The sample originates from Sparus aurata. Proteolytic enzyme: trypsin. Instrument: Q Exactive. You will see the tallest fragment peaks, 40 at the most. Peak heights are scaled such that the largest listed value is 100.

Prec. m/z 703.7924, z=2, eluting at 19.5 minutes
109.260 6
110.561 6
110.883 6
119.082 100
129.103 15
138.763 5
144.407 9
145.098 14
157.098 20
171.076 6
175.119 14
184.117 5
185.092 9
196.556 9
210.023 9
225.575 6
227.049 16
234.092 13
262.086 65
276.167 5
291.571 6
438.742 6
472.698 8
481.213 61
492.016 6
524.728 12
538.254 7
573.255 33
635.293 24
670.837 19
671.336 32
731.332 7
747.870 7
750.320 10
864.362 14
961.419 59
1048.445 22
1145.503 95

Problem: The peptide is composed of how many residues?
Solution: The peptide has 12 residues.

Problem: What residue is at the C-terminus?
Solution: Arginine, symbol R.

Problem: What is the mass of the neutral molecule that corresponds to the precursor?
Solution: Neutral mass: 1405.570 Da; formula: (m/z − 1.00728) × 2.

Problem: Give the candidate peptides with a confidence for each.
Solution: {"TC(cam)PSPNDQC(cam)ATR": "firm"}

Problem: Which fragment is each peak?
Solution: [(157.098, "int. PS-CO"), (175.119, "y1"), (185.092, "int. PS"), (234.092, "a2"), (262.086, "b2"), (276.167, "y2"), (472.698, "y8-NH3^2"), (481.213, "y8^2"), (524.728, "y9^2"), (573.255, "y10^2"), (635.293, "y5"), (750.320, "y6"), (864.362, "y7"), (961.419, "y8"), (1048.445, "y9"), (1145.503, "y10")]